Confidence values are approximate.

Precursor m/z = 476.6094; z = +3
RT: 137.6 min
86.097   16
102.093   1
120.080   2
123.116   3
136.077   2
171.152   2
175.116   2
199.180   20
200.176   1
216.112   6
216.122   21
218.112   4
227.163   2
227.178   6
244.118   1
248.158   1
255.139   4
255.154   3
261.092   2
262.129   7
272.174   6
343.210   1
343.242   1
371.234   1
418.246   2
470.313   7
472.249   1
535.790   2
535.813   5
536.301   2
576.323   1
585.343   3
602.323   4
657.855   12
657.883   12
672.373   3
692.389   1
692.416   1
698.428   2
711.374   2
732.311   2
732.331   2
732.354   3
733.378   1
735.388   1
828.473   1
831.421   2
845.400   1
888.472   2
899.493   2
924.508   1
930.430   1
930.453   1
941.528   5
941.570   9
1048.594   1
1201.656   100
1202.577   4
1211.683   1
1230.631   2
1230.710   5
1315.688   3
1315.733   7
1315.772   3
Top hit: IIMELRSDVVPR (near certain, 99%)
Modified residues: none
Chemical formula: C62H110N18O18S
Matched intensity: 59%
Order taken from the database: none
Peak assignments:
86.10,imm. L/I
175.12,y1+
199.18,a2+
227.18,b2+
255.14,y2-NH3+
261.09,ME internal
272.17,y2+
371.23,y3+
470.31,y4+
472.25,LRSD internal
535.81,y9++
585.34,y5+
657.86,y11++
672.37,y6+
828.47,y7+
924.51,y8-NH3+
941.57,y8+
1201.66,y10+

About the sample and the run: Sample source (organism): Xenopus laevis. Proteins were digested with trypsin.